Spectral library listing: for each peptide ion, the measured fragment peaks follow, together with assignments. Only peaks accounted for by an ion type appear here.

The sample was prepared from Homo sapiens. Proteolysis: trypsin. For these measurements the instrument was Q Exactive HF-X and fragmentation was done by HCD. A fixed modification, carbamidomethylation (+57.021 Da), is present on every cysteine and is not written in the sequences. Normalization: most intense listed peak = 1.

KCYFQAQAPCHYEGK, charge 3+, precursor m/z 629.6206
m/z:101.072 intensity:0.34 ann:imm(Q)
m/z:110.072 intensity:0.29 ann:imm(H)
m/z:120.082 intensity:0.17 ann:imm(F)
m/z:129.103 intensity:1.00 ann:y1-H2O+
m/z:133.044 intensity:0.49 ann:imm(C(cam))
m/z:136.077 intensity:0.14 ann:imm(Y)
m/z:147.114 intensity:0.15 ann:y1+
m/z:204.136 intensity:0.32 ann:y2+
m/z:315.168 intensity:0.61 ann:y3-H2O+
m/z:364.168 intensity:0.13 ann:b5++
m/z:399.691 intensity:0.12 ann:b6++
m/z:445.699 intensity:0.38 ann:y7++
m/z:599.266 intensity:0.17 ann:b4+
m/z:633.305 intensity:0.20 ann:y5+
m/z:727.329 intensity:0.20 ann:b5+
m/z:798.370 intensity:0.20 ann:b6+
m/z:890.389 intensity:0.64 ann:y7+
m/z:961.432 intensity:0.17 ann:y8+
Match confidence: 99%

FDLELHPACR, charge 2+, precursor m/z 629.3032
m/z:110.072 intensity:0.15 ann:imm(H)
m/z:120.082 intensity:0.15 ann:imm(F)
m/z:175.120 intensity:0.16 ann:y1+
m/z:201.125 intensity:0.10 ann:int. DL-CO
m/z:215.141 intensity:0.03 ann:int. LE-CO
m/z:223.158 intensity:0.03 ann:int. LH-CO
m/z:229.120 intensity:0.22 ann:int. DL
m/z:235.108 intensity:0.07 ann:a2+
m/z:243.135 intensity:0.11 ann:int. LE
m/z:251.152 intensity:0.07 ann:int. LH
m/z:263.104 intensity:0.24 ann:b2+
m/z:320.655 intensity:0.15 ann:y5++
m/z:358.164 intensity:0.06 ann:int. DLE
m/z:376.189 intensity:0.13 ann:b3+
m/z:432.714 intensity:0.04 ann:y7-H2O++
m/z:441.721 intensity:0.05 ann:y7++
m/z:471.252 intensity:0.03 ann:int. DLEL
m/z:477.236 intensity:0.03 ann:a4+
m/z:486.215 intensity:0.05 ann:y4-NH3+
m/z:487.225 intensity:0.04 ann:b4-H2O+
m/z:498.262 intensity:0.19 ann:y8++
m/z:503.243 intensity:1.00 ann:y4+
m/z:505.231 intensity:0.15 ann:b4+
m/z:555.775 intensity:0.07 ann:y9++
m/z:640.303 intensity:0.50 ann:y5+
m/z:727.381 intensity:0.09 ann:a6+
m/z:753.391 intensity:0.21 ann:y6+
m/z:755.377 intensity:0.07 ann:b6+
m/z:882.431 intensity:0.15 ann:y7+
m/z:995.516 intensity:0.07 ann:y8+
Match confidence: 90%

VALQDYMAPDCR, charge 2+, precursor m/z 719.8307
m/z:101.072 intensity:0.16 ann:imm(Q)
m/z:136.076 intensity:0.08 ann:imm(Y)
m/z:143.118 intensity:0.19 ann:a2+
m/z:157.133 intensity:0.07 ann:int. AL-CO
m/z:171.114 intensity:0.63 ann:b2+
m/z:175.119 intensity:0.08 ann:y1+
m/z:185.129 intensity:0.09 ann:int. AL
m/z:242.151 intensity:0.32 ann:int. LQ
m/z:244.093 intensity:0.21 ann:int. QD
m/z:284.199 intensity:0.18 ann:b3+
m/z:313.188 intensity:0.08 ann:int. ALQ
m/z:335.151 intensity:1.00 ann:y2+
m/z:357.178 intensity:0.15 ann:int. LQD
m/z:407.157 intensity:0.12 ann:int. QDY
m/z:428.215 intensity:0.09 ann:int. ALQD
m/z:530.201 intensity:0.08 ann:y4-NH3+
m/z:547.232 intensity:0.71 ann:y4+
m/z:569.224 intensity:0.12 ann:y9-H2O++
m/z:618.270 intensity:0.61 ann:y5+
m/z:749.314 intensity:0.51 ann:y6+
m/z:912.372 intensity:0.54 ann:y7+
m/z:1027.402 intensity:0.74 ann:y8+
m/z:1138.433 intensity:0.15 ann:y9-NH3+
m/z:1155.465 intensity:0.32 ann:y9+
Match confidence: 99%